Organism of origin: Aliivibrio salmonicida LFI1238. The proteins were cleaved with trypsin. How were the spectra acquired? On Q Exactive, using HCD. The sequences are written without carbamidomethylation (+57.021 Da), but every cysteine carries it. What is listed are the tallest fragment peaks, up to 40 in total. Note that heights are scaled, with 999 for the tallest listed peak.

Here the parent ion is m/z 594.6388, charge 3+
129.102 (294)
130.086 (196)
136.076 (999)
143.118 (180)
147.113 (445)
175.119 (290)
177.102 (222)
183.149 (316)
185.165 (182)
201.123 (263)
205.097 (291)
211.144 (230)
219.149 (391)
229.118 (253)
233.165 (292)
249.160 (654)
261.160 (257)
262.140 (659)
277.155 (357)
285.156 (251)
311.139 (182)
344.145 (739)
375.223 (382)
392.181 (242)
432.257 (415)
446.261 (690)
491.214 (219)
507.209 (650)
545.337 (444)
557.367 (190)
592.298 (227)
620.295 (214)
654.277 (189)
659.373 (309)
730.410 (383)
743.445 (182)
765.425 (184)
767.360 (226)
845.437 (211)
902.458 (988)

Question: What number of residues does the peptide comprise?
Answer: 16 residues.

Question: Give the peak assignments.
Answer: 147.113 [y1 +K]; 262.140 [y2 +D]; 375.223 [y3 +I]; 446.261 [y4 +A]; 659.373 [y6 +NV]; 730.410 [y7 +A]; 845.437 [y8 +D]; 902.458 [y9 +G]; 277.155 [b2 +YL]; 392.181 [b3 +D]; 507.209 [b4 +D]; 620.295 [b5 +I]; 767.360 [b6 +F]; 129.102 [y1-H2O]; 130.086 [y1-NH3]; 249.160 [a2]; 592.298 [a5]; 201.123 [internal-LD-CO]; 229.118 [internal-LD]; 233.165 [internal-IF-CO]; 261.160 [internal-IF]; 285.156 [internal-ANV]; 344.145 [internal-LDD]; 491.214 [internal-DDIF]; 136.076 [immonium Y]

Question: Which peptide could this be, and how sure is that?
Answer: YLDDIFIGDANVAIDK
Match confidence: 0.99

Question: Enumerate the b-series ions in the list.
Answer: b2, b3, b4, b5 and b6.

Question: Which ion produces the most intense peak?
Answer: The ion at m/z 136.076 is immonium Y, corresponding to the immonium ion of tyrosine.

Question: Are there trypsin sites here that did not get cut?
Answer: Count: 0.